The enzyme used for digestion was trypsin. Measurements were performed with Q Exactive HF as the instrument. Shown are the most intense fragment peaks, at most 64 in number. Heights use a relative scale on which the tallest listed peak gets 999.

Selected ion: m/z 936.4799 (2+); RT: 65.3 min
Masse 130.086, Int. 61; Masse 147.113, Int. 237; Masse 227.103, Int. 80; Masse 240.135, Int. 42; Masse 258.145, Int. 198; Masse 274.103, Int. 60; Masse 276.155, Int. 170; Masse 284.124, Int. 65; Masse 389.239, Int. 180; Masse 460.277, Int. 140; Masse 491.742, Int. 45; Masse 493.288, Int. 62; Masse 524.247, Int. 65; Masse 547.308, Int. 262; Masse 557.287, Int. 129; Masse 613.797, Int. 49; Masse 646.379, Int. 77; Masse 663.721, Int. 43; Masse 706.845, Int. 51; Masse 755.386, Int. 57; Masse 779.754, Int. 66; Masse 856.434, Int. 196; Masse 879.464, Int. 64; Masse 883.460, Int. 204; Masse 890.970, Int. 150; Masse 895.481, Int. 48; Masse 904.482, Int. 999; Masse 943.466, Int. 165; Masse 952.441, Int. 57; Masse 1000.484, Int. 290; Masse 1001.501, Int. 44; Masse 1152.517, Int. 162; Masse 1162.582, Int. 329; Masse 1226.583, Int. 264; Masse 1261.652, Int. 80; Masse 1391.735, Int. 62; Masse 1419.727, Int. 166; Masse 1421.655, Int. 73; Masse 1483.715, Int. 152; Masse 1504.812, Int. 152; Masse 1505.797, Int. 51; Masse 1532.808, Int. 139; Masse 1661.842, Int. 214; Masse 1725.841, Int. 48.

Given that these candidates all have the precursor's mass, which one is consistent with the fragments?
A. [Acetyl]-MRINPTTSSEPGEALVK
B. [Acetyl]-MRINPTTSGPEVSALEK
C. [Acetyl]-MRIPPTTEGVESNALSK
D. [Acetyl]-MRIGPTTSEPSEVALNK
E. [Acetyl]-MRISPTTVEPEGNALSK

[Acetyl]-MRINPTTSGPEVSALEK, labeled B.

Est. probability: 99%
Fragment assignments:
ion	m/z
y1-NH3	130.086
y1	147.113
int PE	227.103
y2-H2O	258.145
y2	276.155
int GPE	284.124
y3	389.239
y4	460.277
b9-H2O^2	491.742
y5	547.308
b4	557.287
b11^2	613.797
y6	646.379
b13^2	706.845
b6	755.386
b7	856.434
b8	943.466
b9	1000.484
b11	1226.583
b14	1483.715
b16	1725.841